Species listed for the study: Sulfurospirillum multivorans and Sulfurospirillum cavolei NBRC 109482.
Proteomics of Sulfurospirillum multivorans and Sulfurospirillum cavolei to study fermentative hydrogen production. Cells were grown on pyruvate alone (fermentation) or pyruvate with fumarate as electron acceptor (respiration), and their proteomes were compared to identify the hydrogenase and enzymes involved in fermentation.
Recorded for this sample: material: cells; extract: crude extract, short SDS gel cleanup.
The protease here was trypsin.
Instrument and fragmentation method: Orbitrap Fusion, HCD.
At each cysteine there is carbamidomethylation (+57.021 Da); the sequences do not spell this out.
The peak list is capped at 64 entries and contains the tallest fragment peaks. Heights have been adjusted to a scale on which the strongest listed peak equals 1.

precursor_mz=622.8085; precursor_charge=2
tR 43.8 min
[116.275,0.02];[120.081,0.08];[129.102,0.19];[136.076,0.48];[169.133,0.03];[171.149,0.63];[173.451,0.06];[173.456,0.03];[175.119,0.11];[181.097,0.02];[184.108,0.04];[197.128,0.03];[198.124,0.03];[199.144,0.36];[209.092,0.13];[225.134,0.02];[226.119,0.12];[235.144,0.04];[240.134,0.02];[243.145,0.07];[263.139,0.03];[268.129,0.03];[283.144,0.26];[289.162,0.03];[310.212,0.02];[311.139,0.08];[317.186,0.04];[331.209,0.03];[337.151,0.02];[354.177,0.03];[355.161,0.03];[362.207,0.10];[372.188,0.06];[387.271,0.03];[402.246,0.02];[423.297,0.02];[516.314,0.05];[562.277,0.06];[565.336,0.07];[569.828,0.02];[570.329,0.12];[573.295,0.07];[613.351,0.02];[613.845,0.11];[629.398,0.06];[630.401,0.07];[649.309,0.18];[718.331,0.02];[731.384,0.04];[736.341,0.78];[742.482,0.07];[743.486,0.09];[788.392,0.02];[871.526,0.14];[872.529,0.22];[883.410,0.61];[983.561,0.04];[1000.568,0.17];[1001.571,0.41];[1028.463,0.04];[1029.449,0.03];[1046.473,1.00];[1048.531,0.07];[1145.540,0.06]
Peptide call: VVYFSSCLNR (0.85); else VVYFSSCINR (0.15)
Calculated mass: 1243.6019 Da | Explained intensity: 62% | Cleavages seen: 9 of 9 | Measured neutral mass: 1243.602 Da
Fragment ions for the leading candidate: 175.119 = y1; 289.162 = y2; 402.246 = y3; 562.277 = y4; 649.309 = y5; 736.341 = y6; 883.410 = y7; 1046.473 = y8; 1145.540 = y9; 199.144 = b2; 362.207 = b3; 718.331 = y6-H2O; 1028.463 = y8-H2O; 1029.449 = y8-NH3; 171.149 = a2; 235.144 = int VY-CO; 263.139 = int VY; 283.144 = int YF-CO; 311.139 = int YF; 120.081 = F immonium; 136.076 = Y immonium